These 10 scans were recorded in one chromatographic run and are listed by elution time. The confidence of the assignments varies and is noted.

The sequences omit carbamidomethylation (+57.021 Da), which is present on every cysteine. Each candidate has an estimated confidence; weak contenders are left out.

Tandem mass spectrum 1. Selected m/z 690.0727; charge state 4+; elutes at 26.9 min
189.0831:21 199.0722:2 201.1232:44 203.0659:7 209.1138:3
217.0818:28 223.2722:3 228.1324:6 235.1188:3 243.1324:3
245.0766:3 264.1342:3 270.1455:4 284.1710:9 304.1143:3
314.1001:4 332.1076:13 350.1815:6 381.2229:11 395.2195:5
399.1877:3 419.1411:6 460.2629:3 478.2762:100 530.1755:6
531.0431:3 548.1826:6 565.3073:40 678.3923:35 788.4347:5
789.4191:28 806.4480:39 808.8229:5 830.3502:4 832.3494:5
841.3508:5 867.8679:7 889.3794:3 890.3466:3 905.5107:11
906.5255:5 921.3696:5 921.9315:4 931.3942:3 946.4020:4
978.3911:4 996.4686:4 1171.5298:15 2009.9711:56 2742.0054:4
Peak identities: y2 +HK (284.1710), y3 +P (381.2229), y4 +P (478.2762), y5 +S (565.3073), y6 +L (678.3923), y7 +Q (806.4480), y8 +V (905.5107), y19 (2009.9711), b2 +SI (201.1232), y4-H2O (460.2629), y7-H2O (788.4347), y7-NH3 (789.4191), y7-NH3++ (395.2195), b3-H2O (270.1455), b4-H2O (399.1877), internal SE-H2O (199.0722), internal SD (203.0659), internal SE (217.0818), internal VQ (228.1324), internal PH (235.1188), internal DE (245.0766), internal SES (304.1143), internal ESD-H2O (314.1001), internal ESD (332.1076), internal SESD (419.1411)
Leading candidate: SISESDEPASSKEDDSSTVQLSPPHK (good)
Monoisotopic mass: 2756.2624 Da
Share of listed intensity explained: 77%
From protein: AMP-activated protein kinase glycogen-binding domain-containing protein (SMACR_07073, A0A8S8ZLW7)
Position in protein: 1139-1164
Peptide ends: one end was not made by the enzyme
Residues the ladder does not order: S1-I2, S3-E7, P8-T18, H25-K26

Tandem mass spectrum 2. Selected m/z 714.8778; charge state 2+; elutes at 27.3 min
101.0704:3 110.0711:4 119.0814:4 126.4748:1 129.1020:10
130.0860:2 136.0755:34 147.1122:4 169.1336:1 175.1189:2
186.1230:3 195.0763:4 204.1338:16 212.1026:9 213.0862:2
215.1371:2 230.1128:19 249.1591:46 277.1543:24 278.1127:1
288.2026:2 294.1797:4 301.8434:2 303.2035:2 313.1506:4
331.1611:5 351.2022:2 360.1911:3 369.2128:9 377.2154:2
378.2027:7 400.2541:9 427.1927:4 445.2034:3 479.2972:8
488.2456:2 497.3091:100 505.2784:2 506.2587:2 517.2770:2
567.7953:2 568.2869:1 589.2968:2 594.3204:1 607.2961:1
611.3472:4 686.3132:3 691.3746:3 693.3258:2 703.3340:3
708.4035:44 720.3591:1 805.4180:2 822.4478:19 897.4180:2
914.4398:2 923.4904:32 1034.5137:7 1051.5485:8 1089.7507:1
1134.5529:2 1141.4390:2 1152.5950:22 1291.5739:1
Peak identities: y1 +K (147.1122), y2 +G (204.1338), y3 +V (303.2035), y4 +P (400.2541), y5 +P (497.3091), y6 +N (611.3472), y7 +P (708.4035), y8 +N (822.4478), y9 +T (923.4904), y10 +Q (1051.5485), y11 +T (1152.5950), b2 +YL (277.1543), b3 +T (378.2027), b4 +Q (506.2587), y1-H2O (129.1020), y1-NH3 (130.0860), y2-H2O (186.1230), y6-NH3 (594.3204), y7-NH3 (691.3746), y8-NH3 (805.4180), y10-NH3 (1034.5137), y10-H2O++ (517.2770), y11-H2O++ (567.7953), y11-NH3++ (568.2869), b3-H2O (360.1911), b4-H2O (488.2456), b5-H2O (589.2968), b6-H2O (703.3340), b8-H2O (914.4398), a2 (249.1591), internal NP (212.1026), internal LT (215.1371), internal TQ (230.1128), internal PPV (294.1797), internal TNP (313.1506), internal TQT (331.1611), internal PPVG (351.2022), internal TNPN (427.1927), internal TQTN (445.2034), internal PNPPV (505.2784), immonium Q (101.0704), immonium Y (136.0755)
Leading candidate: YLTQTNPNPPVGK (firm)
Monoisotopic mass: 1427.7409 Da
Share of listed intensity explained: 89%
From protein: N-acetyltransferase domain-containing protein (SMACR_01258, A0A8S8ZUM6)
Position in protein: 532-544
Peptide ends: one end was not made by the enzyme
Residues the ladder does not order: Y1-L2

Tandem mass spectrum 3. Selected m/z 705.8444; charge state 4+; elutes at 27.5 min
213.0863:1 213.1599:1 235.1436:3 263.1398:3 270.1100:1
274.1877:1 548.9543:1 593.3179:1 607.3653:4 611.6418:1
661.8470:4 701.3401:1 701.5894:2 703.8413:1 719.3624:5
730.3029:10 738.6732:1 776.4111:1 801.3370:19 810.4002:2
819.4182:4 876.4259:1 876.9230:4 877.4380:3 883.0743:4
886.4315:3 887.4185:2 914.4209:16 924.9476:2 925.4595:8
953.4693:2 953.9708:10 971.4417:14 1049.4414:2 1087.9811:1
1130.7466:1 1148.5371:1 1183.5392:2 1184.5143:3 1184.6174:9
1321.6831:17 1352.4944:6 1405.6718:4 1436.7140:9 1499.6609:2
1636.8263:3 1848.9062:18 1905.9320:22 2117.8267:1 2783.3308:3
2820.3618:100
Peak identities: y5 (607.3653), y11 (1184.6174), y12 +H (1321.6831), y13 +D (1436.7140), y15 +SL (1636.8263), y16++ +D (876.4259), y17 +P (1848.9062), y17++ (924.9476), y18 +G (1905.9320), y18++ (953.4693), b6 (730.3029), b7 +A (801.3370), b8 +L (914.4209), b9 +G (971.4417), y15-NH3++ (810.4002), a8 (886.4315), parent-NH3++++ (701.3401), internal PD (213.0863), internal GPD (270.1100), parent-NH3++++ isotope (701.5894), y16++ isotope (876.9230), y18++ isotope (953.9708)
Leading candidate: ARDEEEALGPDSLDHGSGYGRPVVHR with an M+1 precursor (good)
Monoisotopic mass: 2818.3383 Da
Share of listed intensity explained: 50%
From protein: Phosphatidic acid phosphatase type 2/haloperoxidase domain-containing protein (SMACR_04260, A0A8S8ZR53)
Position in protein: 433-458
Residues the ladder does not order: A1-E6, S12-L13, G16-R21, P22-R26

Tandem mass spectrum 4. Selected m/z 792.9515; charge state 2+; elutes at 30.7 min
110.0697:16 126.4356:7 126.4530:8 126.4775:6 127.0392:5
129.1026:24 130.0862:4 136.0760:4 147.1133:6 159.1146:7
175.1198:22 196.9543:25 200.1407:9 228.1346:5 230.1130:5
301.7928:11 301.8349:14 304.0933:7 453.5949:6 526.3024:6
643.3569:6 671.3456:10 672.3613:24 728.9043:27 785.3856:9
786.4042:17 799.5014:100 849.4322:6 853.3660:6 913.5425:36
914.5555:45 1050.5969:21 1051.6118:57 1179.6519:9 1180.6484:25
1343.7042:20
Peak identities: y1 +R (175.1198), y7 (799.5014), y8 +N (913.5425), y9 +H (1050.5969), y10 +E (1179.6519), b5 (671.3456), b6 +N (785.3856), a5 (643.3569), immonium H (110.0697), immonium Y (136.0760), y10 isotope (1180.6484)
Leading candidate: KLYEHNPTVTLLR with an M+1 precursor (good)
Monoisotopic mass: 1582.8831 Da
Share of listed intensity explained: 42%
From protein: Uncharacterized protein (SMACR_01553, A0A8S9A366)
Position in protein: 320-332
Residues the ladder does not order: K1-Y3, P7-L12

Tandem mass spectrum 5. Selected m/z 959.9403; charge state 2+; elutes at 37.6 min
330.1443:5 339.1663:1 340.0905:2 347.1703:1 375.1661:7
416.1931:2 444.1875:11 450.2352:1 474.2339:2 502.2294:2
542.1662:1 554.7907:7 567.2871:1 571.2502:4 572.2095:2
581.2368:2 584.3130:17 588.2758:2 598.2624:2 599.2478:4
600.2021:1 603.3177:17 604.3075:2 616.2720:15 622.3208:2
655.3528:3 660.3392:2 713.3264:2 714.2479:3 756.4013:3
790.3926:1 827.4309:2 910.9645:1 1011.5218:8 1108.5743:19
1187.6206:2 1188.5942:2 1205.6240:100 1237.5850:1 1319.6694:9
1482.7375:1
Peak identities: y5 (584.3130), y6 +A (655.3528), y7 +T (756.4013), y8 +A (827.4309), y10 +PS (1011.5218), y11 +P (1108.5743), y11++ (554.7907), y12 +P (1205.6240), y12++ (603.3177), y13 +N (1319.6694), y13++ (660.3392), y14 +Y (1482.7375), y15++ +P (790.3926), b3 +TAS(ph) (340.0905), b5 +PY (600.2021), b6 +N (714.2479), y5-NH3 (567.2871), y12-H2O (1187.6206), y12-NH3 (1188.5942), b4-H3PO4 (339.1663), b5-H3PO4 (502.2294), b6-H3PO4 (616.2720), b7-H3PO4 (713.3264), b13-H3PO4 (1237.5850), a5 (572.2095), internal PYN (375.1661), internal PPPSA (450.2352), internal S(ph)PYN (542.1662)
Leading candidate: TAS(ph)PYNPPPSATAPPTNR (good); else T(ph)ASPYNPPPSATAPPTNR (speculative)
Monoisotopic mass: 1917.8622 Da
Share of listed intensity explained: 85%
From protein: Protein transport protein SEC31 (SMACR_06728, A0A8S8ZL78)
Position in protein: 1008-1025
Residues the ladder does not order: T1-S3, P9-S10, P14-R18

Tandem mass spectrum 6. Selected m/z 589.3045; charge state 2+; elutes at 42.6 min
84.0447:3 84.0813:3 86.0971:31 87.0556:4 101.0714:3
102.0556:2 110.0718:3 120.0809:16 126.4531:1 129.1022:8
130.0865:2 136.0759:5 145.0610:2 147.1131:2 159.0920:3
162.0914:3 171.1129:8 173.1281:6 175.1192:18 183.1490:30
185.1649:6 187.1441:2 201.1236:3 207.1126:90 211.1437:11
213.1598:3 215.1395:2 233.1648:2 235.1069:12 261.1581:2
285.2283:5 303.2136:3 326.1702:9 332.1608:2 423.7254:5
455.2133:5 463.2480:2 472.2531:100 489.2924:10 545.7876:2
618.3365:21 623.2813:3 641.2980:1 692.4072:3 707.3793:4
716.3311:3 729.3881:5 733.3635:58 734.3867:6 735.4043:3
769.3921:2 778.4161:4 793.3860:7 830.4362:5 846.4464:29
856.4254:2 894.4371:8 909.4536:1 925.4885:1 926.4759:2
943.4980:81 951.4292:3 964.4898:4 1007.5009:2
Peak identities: y1 +R (175.1192), y2 +K (303.2136), y3 +W (489.2924), y4 +E (618.3365), y5 +D (733.3635), y6 +L (846.4464), y6++ (423.7254), y7 +P (943.4980), y7++ (472.2531), y8++ +F (545.7876), b2 +SF (235.1069), b3 +P (332.1608), y5-NH3 (716.3311), y7-H2O (925.4885), y7-NH3 (926.4759), y7-H2O++ (463.2480), a2 (207.1126), internal PL-CO (183.1490), internal PL (211.1437), internal PLD (326.1702), internal PLDE (455.2133), internal PLDEWK (769.3921), immonium E-H2O (84.0447), immonium K-NH3 (84.0813), immonium L/I (86.0971), immonium E (102.0556), immonium F (120.0809), immonium W (159.0920)
Leading candidate: SFPLDEWKR (firm)
Monoisotopic mass: 1176.5928 Da
Share of listed intensity explained: 80%
From protein: Uncharacterized protein (SMACR_02671, A0A8S9A356)
Position in protein: 254-262
Peptide ends: one end was not made by the enzyme
Residues the ladder does not order: none

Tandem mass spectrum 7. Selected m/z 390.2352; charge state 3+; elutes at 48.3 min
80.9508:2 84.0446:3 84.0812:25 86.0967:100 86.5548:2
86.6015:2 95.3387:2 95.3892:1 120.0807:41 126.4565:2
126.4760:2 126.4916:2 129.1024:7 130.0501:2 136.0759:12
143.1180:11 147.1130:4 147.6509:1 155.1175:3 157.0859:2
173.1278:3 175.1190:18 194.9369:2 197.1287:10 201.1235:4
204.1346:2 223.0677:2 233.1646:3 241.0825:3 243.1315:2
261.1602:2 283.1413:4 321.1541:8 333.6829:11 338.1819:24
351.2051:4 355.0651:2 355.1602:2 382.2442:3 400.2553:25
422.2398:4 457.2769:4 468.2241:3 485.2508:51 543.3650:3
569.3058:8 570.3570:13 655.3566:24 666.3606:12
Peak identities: y1 +R (175.1190), y2 +Y (338.1819), y3 +F (485.2508), y3++ (243.1315), y5 +GL (655.3566), b4 (400.2553), b6 +IG (570.3570), y2-NH3 (321.1541), y3-NH3 (468.2241), b4-H2O (382.2442), internal SL-CO (173.1278), internal SL (201.1235), internal LF-CO (233.1646), internal LF (261.1602), immonium K-NH3 (84.0812), immonium L/I (86.0967), immonium F (120.0807), immonium Y (136.0759)
Leading candidate: KSLAIGLFYR with an M+1 precursor (firm)
Monoisotopic mass: 1166.6812 Da
Share of listed intensity explained: 75%
From protein: xanthine dehydrogenase (SMACR_04084, A0A8S8ZLZ7)
Position in protein: 544-553
Residues the ladder does not order: K1-A4

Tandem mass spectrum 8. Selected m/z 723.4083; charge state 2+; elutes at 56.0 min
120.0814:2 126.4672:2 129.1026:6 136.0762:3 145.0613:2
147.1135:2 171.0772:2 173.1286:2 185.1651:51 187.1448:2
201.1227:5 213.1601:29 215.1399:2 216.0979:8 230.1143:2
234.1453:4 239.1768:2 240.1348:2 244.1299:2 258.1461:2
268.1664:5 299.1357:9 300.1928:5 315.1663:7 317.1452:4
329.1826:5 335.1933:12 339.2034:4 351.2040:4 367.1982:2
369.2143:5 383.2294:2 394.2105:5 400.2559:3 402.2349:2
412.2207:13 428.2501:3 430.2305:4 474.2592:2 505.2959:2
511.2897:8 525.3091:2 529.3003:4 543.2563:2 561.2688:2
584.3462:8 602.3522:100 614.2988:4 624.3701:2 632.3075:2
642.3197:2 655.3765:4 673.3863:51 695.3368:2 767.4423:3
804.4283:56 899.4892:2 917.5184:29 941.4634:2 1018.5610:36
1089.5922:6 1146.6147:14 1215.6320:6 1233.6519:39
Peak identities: y1 +K (147.1135), y2 +S (234.1453), y3 +T (335.1933), y5 +GL (505.2959), y6 +P (602.3522), y7 +A (673.3863), y8 +M (804.4283), y9 +L (917.5184), y10 +T (1018.5610), y11 +A (1089.5922), y12 +G (1146.6147), y13 +S (1233.6519), b2 +VL (213.1601), b3 +S (300.1928), b5 +GA (428.2501), b6 +T (529.3003), y1-H2O (129.1026), y6-H2O (584.3462), y7-H2O (655.3765), y8-NH3++ (394.2105), y13-H2O (1215.6320), b4-H2O (339.2034), b6-H2O (511.2897), b7-H2O (624.3701), a2 (185.1651), a5 (400.2559), internal SG (145.0613), internal LS-CO (173.1286), internal TL-CO (187.1448), internal LS (201.1227), internal TL (215.1399), internal SGA (216.0979), internal GAT (230.1143), internal LSG-H2O (240.1348), internal LSG (258.1461), internal PGL (268.1664), internal SGAT (317.1452), internal LSGA (329.1826), internal PGLT (369.2143)
Leading candidate: VLSGATLMAPGLTSK (firm)
Monoisotopic mass: 1444.7960 Da
Share of listed intensity explained: 87%
From protein: Translation machinery-associated protein 20 (SMACR_03761, A0A8S8ZH57)
Position in protein: 107-121
Peptide ends: one end was not made by the enzyme
Residues the ladder does not order: V1-L2, G11-L12

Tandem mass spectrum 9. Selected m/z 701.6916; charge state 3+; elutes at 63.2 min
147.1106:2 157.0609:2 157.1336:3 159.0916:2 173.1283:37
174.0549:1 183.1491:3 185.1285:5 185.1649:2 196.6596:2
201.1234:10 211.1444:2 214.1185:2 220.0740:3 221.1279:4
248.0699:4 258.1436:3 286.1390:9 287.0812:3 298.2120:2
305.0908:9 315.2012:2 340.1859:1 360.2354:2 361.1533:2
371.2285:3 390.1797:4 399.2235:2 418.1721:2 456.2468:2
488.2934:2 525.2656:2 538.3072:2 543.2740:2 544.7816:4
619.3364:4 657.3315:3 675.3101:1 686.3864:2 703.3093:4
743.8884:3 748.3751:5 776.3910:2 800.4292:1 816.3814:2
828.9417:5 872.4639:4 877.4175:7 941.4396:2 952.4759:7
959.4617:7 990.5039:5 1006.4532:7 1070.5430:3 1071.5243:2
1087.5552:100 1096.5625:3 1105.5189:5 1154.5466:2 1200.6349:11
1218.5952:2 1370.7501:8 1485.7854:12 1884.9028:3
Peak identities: y1 +K (147.1106), y3 +GR (360.2354), y4 +Q (488.2934), y5 +M (619.3364), y6 +E (748.3751), y7 +E (877.4175), y8 +L (990.5039), y9 +P (1087.5552), y10 +I (1200.6349), y12 +GL (1370.7501), b2 +TV (201.1234), b3 +C (361.1533), a2 (173.1283), internal IP-CO (183.1491), internal IP (211.1444), internal CS-CO (220.0740), internal CS (248.0699), internal SGL (258.1436), internal GLN(deam) (286.1390), internal CSG-H2O (287.0812), internal CSG (305.0908), internal PLE (340.1859), internal LN(deam)GL (399.2235), internal CSGL (418.1721)
Leading candidate: TVCSGLN(deam)GLIPLEEMQGRK (firm)
Monoisotopic mass: 2102.0500 Da
Share of listed intensity explained: 65%
From protein: tRNA-binding domain-containing protein (SMACR_01042, A0A8S8ZTN3)
Position in protein: 267-285
Residues the ladder does not order: T1-V2, S4-N7, G8-L9, G17-R18

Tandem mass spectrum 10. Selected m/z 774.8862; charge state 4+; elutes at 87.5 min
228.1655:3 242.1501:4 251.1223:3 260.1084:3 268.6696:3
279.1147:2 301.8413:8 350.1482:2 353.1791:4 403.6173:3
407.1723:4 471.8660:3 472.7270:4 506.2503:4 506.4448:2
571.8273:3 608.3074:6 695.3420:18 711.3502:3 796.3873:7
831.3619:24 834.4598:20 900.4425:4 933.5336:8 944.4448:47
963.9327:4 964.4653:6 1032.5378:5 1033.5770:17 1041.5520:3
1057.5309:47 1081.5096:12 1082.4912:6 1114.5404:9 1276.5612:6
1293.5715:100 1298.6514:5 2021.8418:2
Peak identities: y5 (608.3074), y6 +S (695.3420), y7 +T (796.3873), y10 +GNN (1081.5096), y12 +PN(deam) (1293.5715), y13++ +K (711.3502), b6 (831.3619), b7 +L (944.4448), b7++ (472.7270), b8 +L (1057.5309), b11 +LGA (1298.6514), y12-NH3 (1276.5612), b6-H2O++ (407.1723), internal LGA (242.1501), internal MF-CO (251.1223), internal MF (279.1147)
Leading candidate: TEREWELLLGAMFVKPN(deam)GNNTSFQASR (fair); else TEREWELLLGAMFVKPNGN(deam)NTSFQASR (speculative); else TEREWELLLGAMFVKPNGNN(deam)TSFQASR (speculative)
From protein: beta-galactosidase (SMACR_06980, A0A8S8ZLJ7)
Position in protein: 936-962

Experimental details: Biological source: Sordaria macrospora. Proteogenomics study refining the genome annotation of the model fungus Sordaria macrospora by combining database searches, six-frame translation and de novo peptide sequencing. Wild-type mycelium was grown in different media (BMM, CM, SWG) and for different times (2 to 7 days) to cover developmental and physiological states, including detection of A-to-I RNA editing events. Conditions of this sample: strain: R19027 (wild type); genotype: wild type; genome: PRJNA391581; material: mycelium; time: 7 days; medium: BMM liquid medium; method: trypsin digestion, pH 8. Proteins were digested with trypsin.